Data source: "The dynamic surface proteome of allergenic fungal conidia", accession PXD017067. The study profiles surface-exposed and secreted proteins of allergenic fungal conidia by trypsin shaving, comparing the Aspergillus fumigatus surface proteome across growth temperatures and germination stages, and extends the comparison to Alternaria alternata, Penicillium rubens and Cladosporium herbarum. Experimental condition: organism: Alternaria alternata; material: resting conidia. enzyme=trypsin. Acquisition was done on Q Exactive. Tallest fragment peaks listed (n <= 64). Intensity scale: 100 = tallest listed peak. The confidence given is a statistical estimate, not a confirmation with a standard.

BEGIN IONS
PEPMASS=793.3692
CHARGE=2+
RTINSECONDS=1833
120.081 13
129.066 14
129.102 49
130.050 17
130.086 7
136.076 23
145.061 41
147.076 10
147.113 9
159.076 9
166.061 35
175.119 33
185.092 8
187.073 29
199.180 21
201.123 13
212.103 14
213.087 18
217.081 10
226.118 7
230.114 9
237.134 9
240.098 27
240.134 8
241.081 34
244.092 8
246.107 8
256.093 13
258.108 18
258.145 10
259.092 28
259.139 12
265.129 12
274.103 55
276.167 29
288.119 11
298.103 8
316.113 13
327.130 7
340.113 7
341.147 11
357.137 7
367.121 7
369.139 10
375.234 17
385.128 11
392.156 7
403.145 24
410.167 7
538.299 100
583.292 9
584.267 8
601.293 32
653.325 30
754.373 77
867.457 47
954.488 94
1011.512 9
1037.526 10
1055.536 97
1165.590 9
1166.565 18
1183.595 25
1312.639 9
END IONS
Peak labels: 175.119 [y1]; 276.167 [y2]; 375.234 [y3]; 538.299 [y4]; 653.325 [y5]; 754.373 [y6]; 867.457 [y7]; 954.488 [y8]; 1055.536 [y9]; 1183.595 [y10]; 1312.639 [y11]; 145.061 [b2]; 274.103 [b3]; 403.145 [b4]; 259.139 [y2-NH3]; 1037.526 [y9-H2O]; 1165.590 [y10-H2O]; 1166.565 [y10-NH3]; 583.292 [y10-H2O 2+]; 256.093 [b3-H2O]; 246.107 [a3]; 159.076 [GE-CO internal]; 187.073 [GE internal]; 201.123 [SL internal]; 212.103 [QT-H2O internal]; 217.081 [TD internal]; 230.114 [QT internal]; 240.098 [EQ-H2O internal]; 241.081 [EE-H2O internal]; 258.108 [EQ internal]; 259.092 [EE internal]; 298.103 [GEE-H2O internal]; 316.113 [GEE internal]; 136.076 [Imm-Y]
Best match: SGEEQTSLTDYVTR
Certainty: 99%
Modifications: none
Intensity explained: 72%
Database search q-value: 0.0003
Order not shown by the fragments: S1-G2